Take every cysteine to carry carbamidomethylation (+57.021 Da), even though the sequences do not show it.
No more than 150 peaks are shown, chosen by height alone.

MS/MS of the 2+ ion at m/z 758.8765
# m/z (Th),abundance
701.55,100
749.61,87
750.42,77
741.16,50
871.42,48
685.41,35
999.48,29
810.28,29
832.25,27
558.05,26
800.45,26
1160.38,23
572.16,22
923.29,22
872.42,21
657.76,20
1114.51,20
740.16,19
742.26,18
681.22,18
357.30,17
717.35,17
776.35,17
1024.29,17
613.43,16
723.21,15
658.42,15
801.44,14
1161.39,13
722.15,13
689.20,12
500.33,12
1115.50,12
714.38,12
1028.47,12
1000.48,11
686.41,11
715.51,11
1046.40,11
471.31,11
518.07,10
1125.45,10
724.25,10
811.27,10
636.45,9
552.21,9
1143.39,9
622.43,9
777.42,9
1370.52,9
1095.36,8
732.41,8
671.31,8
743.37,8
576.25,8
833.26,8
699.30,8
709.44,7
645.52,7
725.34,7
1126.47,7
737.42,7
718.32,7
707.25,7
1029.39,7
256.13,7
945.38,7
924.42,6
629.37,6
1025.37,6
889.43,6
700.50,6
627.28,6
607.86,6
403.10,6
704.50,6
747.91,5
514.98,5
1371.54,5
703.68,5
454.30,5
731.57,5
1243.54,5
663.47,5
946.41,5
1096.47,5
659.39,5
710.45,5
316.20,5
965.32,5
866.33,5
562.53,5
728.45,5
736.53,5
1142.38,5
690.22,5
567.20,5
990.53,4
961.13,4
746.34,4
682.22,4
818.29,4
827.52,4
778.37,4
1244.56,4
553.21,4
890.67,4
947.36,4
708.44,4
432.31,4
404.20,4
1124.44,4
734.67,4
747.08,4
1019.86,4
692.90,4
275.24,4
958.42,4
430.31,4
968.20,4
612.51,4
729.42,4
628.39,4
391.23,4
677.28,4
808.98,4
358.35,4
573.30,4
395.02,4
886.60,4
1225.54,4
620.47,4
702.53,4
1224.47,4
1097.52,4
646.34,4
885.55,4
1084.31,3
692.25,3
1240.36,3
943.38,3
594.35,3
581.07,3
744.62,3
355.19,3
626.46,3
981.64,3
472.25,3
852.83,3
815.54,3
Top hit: DSAEDKADLTNPIK
Certainty: 0.99
Runners-up: n/a
Modifications: none | Mass error: -2.1 ppm | Cleavages seen: 12 of 13 | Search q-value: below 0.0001
Ions assigned:
256.13 b3-H2O
357.30 y3
358.35 y3 isotope
403.10 b4
471.31 y4
472.25 y4 isotope
500.33 y9²⁺ or b5-H2O
518.07 b5
558.05 y10²⁺
572.16 y5
573.30 y5 isotope
622.43 y11²⁺
657.76 y12²⁺
685.41 y6
686.41 y6 isotope
699.30 b7-H2O
701.55 y13²⁺
717.35 b7
718.32 b7 isotope
749.61 p-H2O²⁺
800.45 y7
801.44 y7 isotope
832.25 b8
833.26 b8 isotope
871.42 y8
872.42 y8 isotope
945.38 b9
946.41 b9 isotope
999.48 y9
1000.48 y9 isotope
1028.47 b10-H2O
1046.40 b10
1114.51 y10
1115.50 y10 isotope
1142.38 b11-H2O
1143.39 b11-NH3
1160.38 b11
1161.39 b11 isotope
1225.54 y11-H2O
1243.54 y11
1244.56 y11 isotope
1370.52 b13
1371.54 b13 isotope

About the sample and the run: The sample material stems from Magallana gigas. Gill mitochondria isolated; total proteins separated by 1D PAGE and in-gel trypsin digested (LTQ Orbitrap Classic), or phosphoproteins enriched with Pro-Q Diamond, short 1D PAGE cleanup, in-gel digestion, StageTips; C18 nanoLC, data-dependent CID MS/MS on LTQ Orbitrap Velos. Protease: trypsin. Fragment masses are of low resolution, good to about 0.5 m/z.